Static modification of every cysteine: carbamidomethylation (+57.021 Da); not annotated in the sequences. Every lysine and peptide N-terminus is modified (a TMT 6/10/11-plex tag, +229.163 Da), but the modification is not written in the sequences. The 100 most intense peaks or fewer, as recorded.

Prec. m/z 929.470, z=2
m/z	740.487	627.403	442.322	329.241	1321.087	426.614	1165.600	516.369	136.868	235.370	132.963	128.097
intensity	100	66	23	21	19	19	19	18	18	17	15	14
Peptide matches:
1) VLGQLHGGPSSCSATGT 90%
Modifications: only the fixed ones
Calculated monoisotopic mass: 1856.9254 Da
Bonds covered: 4 of 16
Source protein: Protease 1 (P15636)
Organism: Achromobacter lyticus
Observed mass: 1856.925 Da
Termini: one end was not made by the enzyme
Marked peaks:
  329.241 b1
  442.322 b2
  627.403 b4
  740.487 b5

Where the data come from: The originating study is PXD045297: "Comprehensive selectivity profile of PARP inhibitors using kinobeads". Organism of origin: Homo sapiens. The digesting enzyme was trypsin.